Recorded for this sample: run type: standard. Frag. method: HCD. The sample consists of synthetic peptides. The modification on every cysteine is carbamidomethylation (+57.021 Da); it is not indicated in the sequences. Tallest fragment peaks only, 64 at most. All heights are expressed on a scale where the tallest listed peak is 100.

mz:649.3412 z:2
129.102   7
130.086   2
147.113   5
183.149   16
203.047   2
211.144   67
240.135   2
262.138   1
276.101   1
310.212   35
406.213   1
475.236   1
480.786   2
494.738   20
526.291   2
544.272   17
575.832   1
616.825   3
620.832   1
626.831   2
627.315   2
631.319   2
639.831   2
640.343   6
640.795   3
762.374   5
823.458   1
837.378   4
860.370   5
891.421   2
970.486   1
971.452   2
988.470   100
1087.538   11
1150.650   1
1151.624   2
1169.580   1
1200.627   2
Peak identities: y1-H2O at 129.102; y1-NH3 at 130.086; y1 at 147.113; a2 at 183.149; b2 at 211.144; b3 at 310.212; y4 at 475.236; y8^2+ at 494.738; y9^2+ at 544.272; y6 at 762.374; y7 at 891.421; y8-NH3 at 971.452; y8 at 988.470; y9 at 1087.538; y10 at 1200.627
Possible identities:
1. PLVPEMRPACK, secure, 99%
Calculated mass: 1296.6682 Da
Precursor error: -0.3 ppm
Share of listed intensity explained: 86%
Measured neutral mass: 1296.668 Da
Residues whose order the peaks leave open: M6-R7, P8-C10